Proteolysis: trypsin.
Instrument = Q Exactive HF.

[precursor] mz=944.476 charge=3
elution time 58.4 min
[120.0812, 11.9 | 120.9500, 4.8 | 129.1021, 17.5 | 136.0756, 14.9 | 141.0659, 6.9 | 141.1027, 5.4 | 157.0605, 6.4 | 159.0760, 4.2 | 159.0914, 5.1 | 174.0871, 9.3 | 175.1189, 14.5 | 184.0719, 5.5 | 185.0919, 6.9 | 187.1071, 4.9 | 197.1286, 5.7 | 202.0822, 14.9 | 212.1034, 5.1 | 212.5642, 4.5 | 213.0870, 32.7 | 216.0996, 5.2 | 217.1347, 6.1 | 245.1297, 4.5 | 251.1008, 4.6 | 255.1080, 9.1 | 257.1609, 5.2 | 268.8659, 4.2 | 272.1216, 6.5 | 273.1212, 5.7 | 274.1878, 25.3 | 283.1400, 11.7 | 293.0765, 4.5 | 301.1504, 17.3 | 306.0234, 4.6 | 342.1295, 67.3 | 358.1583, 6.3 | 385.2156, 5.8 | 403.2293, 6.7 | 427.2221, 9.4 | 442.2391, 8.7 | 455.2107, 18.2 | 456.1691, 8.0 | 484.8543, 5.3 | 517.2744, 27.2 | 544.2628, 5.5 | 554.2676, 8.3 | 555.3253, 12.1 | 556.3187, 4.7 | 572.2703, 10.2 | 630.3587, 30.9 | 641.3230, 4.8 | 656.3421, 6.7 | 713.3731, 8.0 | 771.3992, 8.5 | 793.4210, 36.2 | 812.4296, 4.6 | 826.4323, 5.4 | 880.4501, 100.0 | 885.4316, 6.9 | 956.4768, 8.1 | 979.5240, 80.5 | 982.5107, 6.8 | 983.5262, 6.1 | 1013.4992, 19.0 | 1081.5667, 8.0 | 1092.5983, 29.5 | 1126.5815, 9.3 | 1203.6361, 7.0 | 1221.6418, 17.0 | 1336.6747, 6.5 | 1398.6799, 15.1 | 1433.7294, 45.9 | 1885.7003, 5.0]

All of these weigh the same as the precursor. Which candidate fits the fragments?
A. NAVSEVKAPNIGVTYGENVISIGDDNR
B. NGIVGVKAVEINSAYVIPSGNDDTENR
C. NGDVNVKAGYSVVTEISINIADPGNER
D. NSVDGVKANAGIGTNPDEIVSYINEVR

The peptide is NSVDGVKANAGIGTNPDEIVSYINEVR (D). The b and y ion matches total 1 for A, 1 for B, 2 for C and 21 for D.

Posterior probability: 99%
Labelled peaks: y1 175.1189, y2 274.1878, y3 403.2293, y4 517.2744, y5 630.3587, y6 793.4210, y7 880.4501, y8 979.5240, y9 1092.5983, y10 1221.6418, y11 1336.6747, y12 1433.7294, b2 202.0822, b3 301.1504, b6 572.2703, b8 771.3992, b9 885.4316, b10 956.4768, b11 1013.4992, b12 1126.5815, b15 1398.6799, y2-NH3 257.1609, y3-H2O 385.2156, y10-H2O 1203.6361, b2-H2O 184.0719, b3-H2O 283.1400, b5-NH3 456.1691, a2 174.0871, int GT-H2O 141.0659, int GT 159.0760, int PD-CO 185.0919, int SV 187.1071, int NP 212.1034, int PD 213.0870, int TN 216.0996, int SY 251.1008, int GTN-H2O 255.1080, int VDG 272.1216, int GTN 273.1212, int PDE 342.1295, int DEI 358.1583, int PDEI 455.2107, immonium Y 136.0756